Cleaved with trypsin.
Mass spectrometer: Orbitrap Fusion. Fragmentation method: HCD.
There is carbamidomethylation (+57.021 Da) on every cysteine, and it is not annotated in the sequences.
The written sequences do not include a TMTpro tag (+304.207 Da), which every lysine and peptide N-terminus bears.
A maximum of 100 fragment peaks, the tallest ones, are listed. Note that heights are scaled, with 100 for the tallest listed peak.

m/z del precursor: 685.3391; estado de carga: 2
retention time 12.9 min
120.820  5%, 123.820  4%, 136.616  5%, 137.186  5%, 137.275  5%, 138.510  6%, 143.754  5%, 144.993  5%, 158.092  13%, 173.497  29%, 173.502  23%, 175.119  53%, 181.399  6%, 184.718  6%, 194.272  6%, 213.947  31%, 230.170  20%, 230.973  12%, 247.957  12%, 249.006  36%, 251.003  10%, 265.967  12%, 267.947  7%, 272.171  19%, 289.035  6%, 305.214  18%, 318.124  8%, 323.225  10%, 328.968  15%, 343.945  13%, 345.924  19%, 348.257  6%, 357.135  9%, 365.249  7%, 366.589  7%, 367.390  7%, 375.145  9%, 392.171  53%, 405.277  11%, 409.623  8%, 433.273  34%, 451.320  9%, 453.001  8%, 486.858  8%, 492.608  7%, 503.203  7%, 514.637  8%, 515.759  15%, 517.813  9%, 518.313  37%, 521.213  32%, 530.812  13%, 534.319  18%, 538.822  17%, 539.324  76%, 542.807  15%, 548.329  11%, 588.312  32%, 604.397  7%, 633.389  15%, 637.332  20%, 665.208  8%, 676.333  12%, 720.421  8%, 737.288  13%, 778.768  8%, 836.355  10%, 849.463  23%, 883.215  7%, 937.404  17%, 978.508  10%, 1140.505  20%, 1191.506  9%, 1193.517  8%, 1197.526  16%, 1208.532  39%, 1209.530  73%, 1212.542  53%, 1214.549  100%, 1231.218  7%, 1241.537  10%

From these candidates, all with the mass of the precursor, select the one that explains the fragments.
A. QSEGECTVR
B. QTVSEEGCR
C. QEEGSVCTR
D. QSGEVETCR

B
Matching b and y ions: 3 for A, 12 for B, 3 for C and 3 for D.

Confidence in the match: 99%
Matched peaks: y3 at 392.171, y1 at 175.119, b1 at 433.273, y4 at 521.213, b5 at 849.463, b2 at 534.319, cleaved tag at 305.214, y8 at 937.404, b3 at 633.389, y6 at 737.288, y1-NH3 at 158.092, p-H2O++ at 676.333, a1 at 405.277, b6 at 978.508, y7 at 836.355, y3-NH3 at 375.145, b4 at 720.421, y2-NH3 at 318.124, y4-H2O at 503.203